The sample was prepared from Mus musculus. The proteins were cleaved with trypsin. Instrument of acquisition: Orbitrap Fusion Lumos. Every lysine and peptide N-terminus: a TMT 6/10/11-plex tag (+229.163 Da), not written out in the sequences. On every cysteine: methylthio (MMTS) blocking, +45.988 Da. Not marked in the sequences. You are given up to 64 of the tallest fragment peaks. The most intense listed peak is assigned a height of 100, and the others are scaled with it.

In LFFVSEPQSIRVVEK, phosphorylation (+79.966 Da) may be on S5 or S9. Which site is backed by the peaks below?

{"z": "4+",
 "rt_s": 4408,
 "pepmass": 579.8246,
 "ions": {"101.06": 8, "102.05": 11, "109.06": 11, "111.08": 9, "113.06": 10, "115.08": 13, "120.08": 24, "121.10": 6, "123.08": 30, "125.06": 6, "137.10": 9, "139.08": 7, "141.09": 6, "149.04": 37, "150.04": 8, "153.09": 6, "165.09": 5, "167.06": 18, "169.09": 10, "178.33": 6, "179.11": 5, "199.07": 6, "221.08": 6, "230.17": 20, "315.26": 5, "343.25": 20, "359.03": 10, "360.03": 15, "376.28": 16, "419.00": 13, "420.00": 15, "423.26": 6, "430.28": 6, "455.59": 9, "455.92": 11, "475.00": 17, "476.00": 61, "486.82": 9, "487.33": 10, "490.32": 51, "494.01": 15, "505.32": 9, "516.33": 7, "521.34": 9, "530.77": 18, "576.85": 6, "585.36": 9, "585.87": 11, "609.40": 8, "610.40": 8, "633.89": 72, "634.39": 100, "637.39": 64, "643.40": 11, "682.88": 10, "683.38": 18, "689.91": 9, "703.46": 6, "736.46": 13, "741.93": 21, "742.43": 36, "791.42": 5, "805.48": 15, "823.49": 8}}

site: S9 | peptide: LFFVSEPQS[Phospho]IRVVEK. The ion evidence from y9+++ at 455.59, y9++ at 682.88 and b5 at 823.49 matches a modified S9 and not a modification on S5.

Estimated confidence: 0.99
Peaks accounted for: {"376.28": "y1", "505.32": "y2", "703.46": "y4", "430.28": "y5++", "486.82": "y6++", "682.88": "y9++", "455.59": "y9+++", "343.25": "b1", "490.32": "b2", "637.39": "b3", "736.46": "b4", "823.49": "b5", "521.34": "y7-H3PO4++", "585.36": "y8-H3PO4++", "633.89": "y9-H3PO4++", "741.93": "y11-H3PO4++", "805.48": "b5-H2O", "315.26": "a1", "609.40": "a3", "102.05": "Imm-E", "120.08": "Imm-F", "230.17": "tag ion", "455.92": "y9+++ 13C", "487.33": "y6++ 13C", "585.87": "y8-H3PO4++ 13C", "634.39": "y9-H3PO4++ 13C", "742.43": "y11-H3PO4++ 13C"}